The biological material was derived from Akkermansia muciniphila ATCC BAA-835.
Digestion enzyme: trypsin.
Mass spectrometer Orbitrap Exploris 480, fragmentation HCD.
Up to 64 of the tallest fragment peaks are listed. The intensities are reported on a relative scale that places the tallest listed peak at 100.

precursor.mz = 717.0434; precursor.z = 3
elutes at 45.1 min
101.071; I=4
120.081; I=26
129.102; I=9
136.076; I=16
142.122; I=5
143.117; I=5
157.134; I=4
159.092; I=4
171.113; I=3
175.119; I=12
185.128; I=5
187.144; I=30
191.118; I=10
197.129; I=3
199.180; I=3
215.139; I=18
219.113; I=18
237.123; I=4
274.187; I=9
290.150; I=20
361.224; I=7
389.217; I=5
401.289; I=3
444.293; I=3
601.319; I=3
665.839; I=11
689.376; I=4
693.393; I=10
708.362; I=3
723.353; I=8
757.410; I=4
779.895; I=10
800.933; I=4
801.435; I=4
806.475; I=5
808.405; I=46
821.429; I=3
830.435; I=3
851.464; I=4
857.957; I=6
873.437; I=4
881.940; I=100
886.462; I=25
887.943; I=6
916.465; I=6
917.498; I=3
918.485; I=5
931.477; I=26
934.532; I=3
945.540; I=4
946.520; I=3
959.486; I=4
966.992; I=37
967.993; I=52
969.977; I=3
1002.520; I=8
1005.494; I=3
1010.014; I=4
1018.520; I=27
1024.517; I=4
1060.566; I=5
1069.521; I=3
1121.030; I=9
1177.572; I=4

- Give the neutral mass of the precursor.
  2148.108 Da = 3 × (m/z − 1.00728).

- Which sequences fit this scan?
  ITYGNSERFFQIYELLR
Estimated confidence: 99%
Runners-up: none found

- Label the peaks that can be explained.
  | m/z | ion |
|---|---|
| 101.071 | imm(Q) |
| 120.081 | imm(F) |
| 136.076 | imm(Y) |
| 175.119 | y_1 |
| 187.144 | a_2 |
| 197.129 | b_2-H2O |
| 215.139 | b_2 |
| 389.217 | int(FQI) |
| 401.289 | y_3 |
| 693.393 | y_5 |
| 757.410 | y_11 2+ |
| 800.933 | y_12 2+ |
| 801.435 | y_12 2+ 13C |
| 806.475 | y_6 |
| 857.957 | y_13 2+ |
| 886.462 | y_14 2+ |
| 917.498 | y_7-NH3 |
| 931.477 | b_15 2+ |
| 934.532 | y_7 |
| 959.486 | y_15-NH3 2+ |
| 967.993 | y_15 2+ |
| 1010.014 | y_16-NH3 2+ |
| 1018.520 | y_16 2+ |

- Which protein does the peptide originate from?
  Carbamoyl phosphate synthase large chain (carB_2, A0A6N2T1A2), residues 424 to 440 (other genes whose proteins hold it: 1).

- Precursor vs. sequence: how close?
  The theoretical m/z is 717.0407, which gives an error of +3.7 ppm.

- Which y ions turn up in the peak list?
  y1, y3, y5, y6, y7, y11, y12, y13, y14, y15 and y16.